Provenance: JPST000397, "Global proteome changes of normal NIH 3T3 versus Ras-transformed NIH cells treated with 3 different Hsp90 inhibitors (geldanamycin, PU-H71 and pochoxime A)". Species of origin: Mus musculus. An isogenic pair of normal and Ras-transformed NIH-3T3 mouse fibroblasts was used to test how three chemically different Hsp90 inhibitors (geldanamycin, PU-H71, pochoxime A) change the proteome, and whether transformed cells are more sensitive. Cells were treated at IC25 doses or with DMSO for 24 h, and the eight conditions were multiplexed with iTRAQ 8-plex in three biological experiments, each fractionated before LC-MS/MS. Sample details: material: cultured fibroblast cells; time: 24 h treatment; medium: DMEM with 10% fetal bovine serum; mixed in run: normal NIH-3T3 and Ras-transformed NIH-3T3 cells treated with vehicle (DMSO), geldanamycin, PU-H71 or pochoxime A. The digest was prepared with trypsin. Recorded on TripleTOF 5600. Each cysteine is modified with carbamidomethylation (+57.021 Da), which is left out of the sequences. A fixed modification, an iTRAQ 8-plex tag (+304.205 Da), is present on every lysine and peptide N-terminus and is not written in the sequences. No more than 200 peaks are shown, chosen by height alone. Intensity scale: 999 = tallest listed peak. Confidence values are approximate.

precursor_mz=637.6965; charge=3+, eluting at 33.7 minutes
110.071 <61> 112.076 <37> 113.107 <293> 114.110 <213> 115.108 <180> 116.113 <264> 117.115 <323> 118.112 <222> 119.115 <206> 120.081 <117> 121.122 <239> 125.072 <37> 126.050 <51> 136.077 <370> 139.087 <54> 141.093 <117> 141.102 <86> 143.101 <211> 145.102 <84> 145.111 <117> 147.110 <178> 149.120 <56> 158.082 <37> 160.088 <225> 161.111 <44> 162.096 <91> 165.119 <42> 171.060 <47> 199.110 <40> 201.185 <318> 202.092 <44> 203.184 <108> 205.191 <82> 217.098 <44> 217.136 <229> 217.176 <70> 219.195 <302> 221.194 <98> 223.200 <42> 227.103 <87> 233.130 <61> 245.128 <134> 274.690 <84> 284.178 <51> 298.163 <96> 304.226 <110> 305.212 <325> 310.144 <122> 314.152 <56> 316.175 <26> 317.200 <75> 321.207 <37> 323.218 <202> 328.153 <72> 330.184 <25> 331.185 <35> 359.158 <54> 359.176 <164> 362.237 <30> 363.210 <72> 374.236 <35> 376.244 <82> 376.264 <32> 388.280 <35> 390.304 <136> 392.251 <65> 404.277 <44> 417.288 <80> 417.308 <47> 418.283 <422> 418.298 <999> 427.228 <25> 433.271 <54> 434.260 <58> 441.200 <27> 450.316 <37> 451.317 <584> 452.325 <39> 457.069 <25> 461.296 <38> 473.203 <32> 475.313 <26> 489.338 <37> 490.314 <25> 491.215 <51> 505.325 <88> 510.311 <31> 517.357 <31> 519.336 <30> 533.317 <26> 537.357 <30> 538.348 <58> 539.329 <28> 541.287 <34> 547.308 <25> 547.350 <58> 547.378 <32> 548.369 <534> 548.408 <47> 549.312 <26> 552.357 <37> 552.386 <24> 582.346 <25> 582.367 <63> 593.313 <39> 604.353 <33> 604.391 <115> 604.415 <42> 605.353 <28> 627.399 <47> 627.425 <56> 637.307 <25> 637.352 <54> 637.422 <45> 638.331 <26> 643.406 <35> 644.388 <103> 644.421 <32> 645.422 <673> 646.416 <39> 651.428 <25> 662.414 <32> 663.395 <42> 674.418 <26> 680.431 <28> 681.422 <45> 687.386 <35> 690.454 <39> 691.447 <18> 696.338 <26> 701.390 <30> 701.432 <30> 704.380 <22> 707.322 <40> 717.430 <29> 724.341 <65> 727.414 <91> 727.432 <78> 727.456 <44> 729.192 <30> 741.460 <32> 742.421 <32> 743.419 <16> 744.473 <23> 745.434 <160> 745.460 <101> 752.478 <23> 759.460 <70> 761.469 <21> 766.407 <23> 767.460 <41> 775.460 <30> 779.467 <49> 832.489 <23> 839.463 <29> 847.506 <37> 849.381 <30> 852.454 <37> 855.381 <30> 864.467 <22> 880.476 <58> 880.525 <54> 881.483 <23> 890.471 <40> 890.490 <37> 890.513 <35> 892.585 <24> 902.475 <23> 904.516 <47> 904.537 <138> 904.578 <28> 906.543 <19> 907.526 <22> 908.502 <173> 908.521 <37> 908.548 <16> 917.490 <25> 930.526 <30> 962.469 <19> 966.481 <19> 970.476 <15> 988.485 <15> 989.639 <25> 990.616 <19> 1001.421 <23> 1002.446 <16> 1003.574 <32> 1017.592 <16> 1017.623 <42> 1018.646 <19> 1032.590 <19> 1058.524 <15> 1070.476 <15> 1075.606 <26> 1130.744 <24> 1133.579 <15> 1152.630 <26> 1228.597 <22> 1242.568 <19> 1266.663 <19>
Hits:
#1 IPETYPFNPPK (confident, 99%)
Modifications: only the fixed ones | Intensity explained: 42% | Cleavages seen: 9 of 10 | Protein match: Ubiquitin-conjugating enzyme E2 K (Ube2k, P61087) | Species: Mus musculus | Measured neutral mass: 1910.068 Da | Order not shown by the fragments: P2-E3
Peak assignments: 113.107 reporter, 114.110 reporter, 115.108 reporter, 116.113 reporter, 117.115 reporter, 118.112 reporter, 119.115 reporter, 121.122 reporter, 136.077 immonium Y, 274.690 y2 2+, 305.212 cleaved tag, 323.218 y3 2+, 390.304 a1, 418.298 b1, 451.317 y1, 491.215 internal PETY, 548.369 y2, 644.388 b3, 645.422 y3, 727.432 b4-H2O, 745.434 b4, 759.460 y4, 890.490 b5-H2O, 906.543 y5, 908.502 b5, 1003.574 y6, 1152.630 b7, 1266.663 b8